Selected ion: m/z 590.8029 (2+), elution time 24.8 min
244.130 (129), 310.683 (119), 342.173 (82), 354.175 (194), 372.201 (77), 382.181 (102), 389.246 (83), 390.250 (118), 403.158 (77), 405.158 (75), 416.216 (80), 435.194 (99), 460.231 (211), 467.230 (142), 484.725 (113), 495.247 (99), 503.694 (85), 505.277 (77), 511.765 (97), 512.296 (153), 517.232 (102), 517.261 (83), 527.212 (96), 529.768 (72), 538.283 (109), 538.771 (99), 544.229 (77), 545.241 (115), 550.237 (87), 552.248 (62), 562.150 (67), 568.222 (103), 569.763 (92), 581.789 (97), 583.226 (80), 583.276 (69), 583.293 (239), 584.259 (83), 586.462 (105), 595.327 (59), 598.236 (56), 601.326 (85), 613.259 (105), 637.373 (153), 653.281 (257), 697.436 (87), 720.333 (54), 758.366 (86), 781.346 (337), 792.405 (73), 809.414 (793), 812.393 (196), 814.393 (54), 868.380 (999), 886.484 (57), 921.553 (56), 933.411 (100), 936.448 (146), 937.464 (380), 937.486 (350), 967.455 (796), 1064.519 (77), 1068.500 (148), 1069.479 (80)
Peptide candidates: {"DKQGDFTLTR": "probable"}
Chemical formula: C50H81N15O18
Backbone bonds with an ion: 4 of 9
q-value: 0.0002
Taxon: Flavobacterium johnsoniae
Measured neutral mass: 1179.591 Da
Residues whose order the peaks leave open: D1-K2, G4-D5, F6-T7, L8-R10
Assigned peaks: 244.130 (b2), 354.175 (b3-H2O), 389.246 (y3), 460.231 (y8-H2O²⁺), 527.212 (b5-NH3), 544.229 (b5), 581.789 (parent-H2O²⁺), 637.373 (y5), 809.414 (y7), 937.464 (y8)

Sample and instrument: Organism(s): Flavobacterium johnsoniae. Conditions of this sample: medium: CYE medium. The digest was prepared with trypsin. Mass spectrometer: timsTOF Pro.